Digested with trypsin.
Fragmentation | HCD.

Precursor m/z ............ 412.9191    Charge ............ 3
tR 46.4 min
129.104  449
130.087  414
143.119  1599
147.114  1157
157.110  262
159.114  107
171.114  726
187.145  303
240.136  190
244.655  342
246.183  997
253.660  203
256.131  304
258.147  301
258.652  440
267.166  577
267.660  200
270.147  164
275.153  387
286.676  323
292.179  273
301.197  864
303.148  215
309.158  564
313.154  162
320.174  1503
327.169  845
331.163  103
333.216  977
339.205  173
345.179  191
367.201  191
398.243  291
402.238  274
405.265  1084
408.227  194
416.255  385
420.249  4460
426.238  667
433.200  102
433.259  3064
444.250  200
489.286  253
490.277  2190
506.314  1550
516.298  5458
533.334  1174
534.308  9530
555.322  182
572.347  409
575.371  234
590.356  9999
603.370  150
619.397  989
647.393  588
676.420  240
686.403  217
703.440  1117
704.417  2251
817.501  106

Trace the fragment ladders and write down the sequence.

Neutral mass 1235.735 Da (precursor m/z 412.9191, 3+).

y ions read from the C-terminal end; the starting point is water plus a proton (19.018):
y1 147.114: +128.096 = K
y2 246.183: +99.069 = V
y3 333.216: +87.033 = S
y4 420.249: +87.033 = S
y5 533.334: +113.085 = L/I
y6 590.356: +57.022 = G
y7 703.440: +113.084 = L/I
Last y -> MH+ (whole peptide): 533.30 = unidentified residues

The b-ion series, read from the N-terminus, with a start of 1.007 (one proton):
b2 320.174: +319.167 = a gap, perhaps R + Y
b3 433.259: +113.085 = L/I
b4 534.308: +101.049 = T
b5 647.393: +113.085 = L/I
b6 704.417: +57.024 = G
b7 817.501: +113.084 = L/I

From these steps alone: [319.167]LTLGLSSVK. Each L may be isoleucine.

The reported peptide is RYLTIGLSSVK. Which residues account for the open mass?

319.167: RY, 319.164 by calculation
Total: 1235.724 Da calculated, 1235.735 Da from the precursor.

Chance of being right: 0.99
Interpreted peaks:
147.114,y1 +K
246.183,y2 +V
333.216,y3 +S
420.249,y4 +S
533.334,y5 +L
590.356,y6 +G
703.440,y7 +I
320.174,b2 +RY
433.259,b3 +L
534.308,b4 +T
267.660,b4++
647.393,b5 +I
704.417,b6 +G
817.501,b7 +L
129.104,y1-H2O
130.087,y1-NH3
402.238,y4-H2O
572.347,y6-H2O
286.676,y6-H2O++
303.148,b2-NH3
516.298,b4-H2O
258.652,b4-H2O++
686.403,b6-H2O
292.179,a2
405.265,a3
506.314,a4
619.397,a5
676.420,a6
143.119,int. IG-CO
171.114,int. IG
240.136,int. GLS-H2O
258.147,int. GLS
345.179,int. GLSS